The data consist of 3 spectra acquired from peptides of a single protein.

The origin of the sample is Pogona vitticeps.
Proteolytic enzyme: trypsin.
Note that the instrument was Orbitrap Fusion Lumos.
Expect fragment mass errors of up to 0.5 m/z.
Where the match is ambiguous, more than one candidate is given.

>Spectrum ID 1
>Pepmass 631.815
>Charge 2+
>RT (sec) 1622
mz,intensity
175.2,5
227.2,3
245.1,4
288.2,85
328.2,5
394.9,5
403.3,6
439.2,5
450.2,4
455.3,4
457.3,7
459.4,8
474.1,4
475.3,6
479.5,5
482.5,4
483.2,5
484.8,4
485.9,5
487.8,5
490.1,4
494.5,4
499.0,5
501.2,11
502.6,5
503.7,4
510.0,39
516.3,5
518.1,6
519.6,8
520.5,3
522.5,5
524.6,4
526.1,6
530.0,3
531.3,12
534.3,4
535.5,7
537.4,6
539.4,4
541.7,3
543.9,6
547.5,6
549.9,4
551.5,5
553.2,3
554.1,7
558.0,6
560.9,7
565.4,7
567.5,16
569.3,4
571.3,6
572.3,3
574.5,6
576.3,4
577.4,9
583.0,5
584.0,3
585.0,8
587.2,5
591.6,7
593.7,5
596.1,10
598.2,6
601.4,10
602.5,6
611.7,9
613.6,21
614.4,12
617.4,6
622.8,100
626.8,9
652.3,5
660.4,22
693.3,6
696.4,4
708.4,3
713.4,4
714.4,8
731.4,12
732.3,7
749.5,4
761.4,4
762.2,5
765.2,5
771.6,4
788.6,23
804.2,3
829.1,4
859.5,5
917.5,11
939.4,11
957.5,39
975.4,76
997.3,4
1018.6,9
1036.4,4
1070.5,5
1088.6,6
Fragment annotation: y1 175.2, b2-H2O 227.2, b2 245.1, y2 288.2, b3-H2O 328.2, y3 403.3, y8++ 510.0, y4 531.3, y9++ 567.5, prec-H2O++ 622.8, y5 660.4, b6-H2O 714.4, y6 788.6, y7 917.5, b8-H2O 957.5, b8 975.4, y8 1018.6, b9-H2O 1070.5, b9 1088.6
Potential peptides:
#1 EDTEKEKDLR (near certain)

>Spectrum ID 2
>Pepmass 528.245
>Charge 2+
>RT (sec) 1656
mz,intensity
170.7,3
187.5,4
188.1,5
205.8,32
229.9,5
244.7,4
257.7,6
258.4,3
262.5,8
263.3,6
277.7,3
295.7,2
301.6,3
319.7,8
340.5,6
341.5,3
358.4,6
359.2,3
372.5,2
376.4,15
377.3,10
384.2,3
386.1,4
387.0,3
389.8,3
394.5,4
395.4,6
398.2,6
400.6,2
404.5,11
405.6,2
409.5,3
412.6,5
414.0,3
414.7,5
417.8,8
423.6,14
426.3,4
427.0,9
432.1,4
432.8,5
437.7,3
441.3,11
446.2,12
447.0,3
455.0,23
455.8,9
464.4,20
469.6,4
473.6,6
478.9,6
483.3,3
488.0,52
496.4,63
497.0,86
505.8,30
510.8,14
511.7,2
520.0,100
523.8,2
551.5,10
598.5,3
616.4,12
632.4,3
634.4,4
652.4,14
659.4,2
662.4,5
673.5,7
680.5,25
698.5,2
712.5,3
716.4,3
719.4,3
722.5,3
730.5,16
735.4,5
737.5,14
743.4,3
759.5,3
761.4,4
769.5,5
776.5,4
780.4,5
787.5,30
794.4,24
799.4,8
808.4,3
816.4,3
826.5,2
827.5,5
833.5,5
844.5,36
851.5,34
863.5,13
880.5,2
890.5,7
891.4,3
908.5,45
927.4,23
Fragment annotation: y9++ 464.4, b4 551.5, y7 652.4, b5-H2O 662.4, b5 680.5, b6-H2O 719.4, b6 737.5, b7-H2O 776.5, b7 794.4, y8 799.4, b8-H2O 833.5, b8 851.5, b9-H2O 890.5, b9 908.5, y9 927.4
Potential peptides:
#1 KKM[+15.9949]FEGGGGE (near certain)

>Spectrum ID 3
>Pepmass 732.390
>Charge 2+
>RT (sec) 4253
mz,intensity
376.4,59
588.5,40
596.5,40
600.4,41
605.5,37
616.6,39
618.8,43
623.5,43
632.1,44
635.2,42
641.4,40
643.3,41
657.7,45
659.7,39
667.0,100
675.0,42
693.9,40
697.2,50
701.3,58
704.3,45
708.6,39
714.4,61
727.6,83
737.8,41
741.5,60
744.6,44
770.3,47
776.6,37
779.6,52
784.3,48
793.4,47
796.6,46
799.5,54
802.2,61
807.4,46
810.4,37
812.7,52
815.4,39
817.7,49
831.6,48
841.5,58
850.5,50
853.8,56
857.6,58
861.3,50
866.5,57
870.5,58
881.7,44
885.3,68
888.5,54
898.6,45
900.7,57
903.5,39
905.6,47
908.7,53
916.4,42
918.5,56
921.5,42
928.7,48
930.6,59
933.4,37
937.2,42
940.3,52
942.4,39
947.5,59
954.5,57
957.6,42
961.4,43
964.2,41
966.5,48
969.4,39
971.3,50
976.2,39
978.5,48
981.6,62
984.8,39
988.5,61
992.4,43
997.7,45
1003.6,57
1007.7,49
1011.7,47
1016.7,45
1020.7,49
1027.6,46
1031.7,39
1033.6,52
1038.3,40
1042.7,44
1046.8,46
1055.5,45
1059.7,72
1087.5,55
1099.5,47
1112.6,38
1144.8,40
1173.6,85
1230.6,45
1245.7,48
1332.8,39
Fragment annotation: y6 588.5, y7 744.6, y8 857.6, b9 947.5, y9 988.5, y10 1059.7, b11 1173.6, b12 1230.6, y12 1245.7, y13 1332.8
Potential peptides:
#1 MSADAMLRALLGSK (near certain)

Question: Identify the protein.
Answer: Troponin I, fast skeletal muscle (TNNI2, A0ABM5F8N1).

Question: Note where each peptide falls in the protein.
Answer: MSADAMLRALLGSK (139-152), EDTEKEKDLR (169-178), KKMFEGGGGE (197-206).

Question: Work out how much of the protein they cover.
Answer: Sequence coverage is 17% (34 of 206 residues).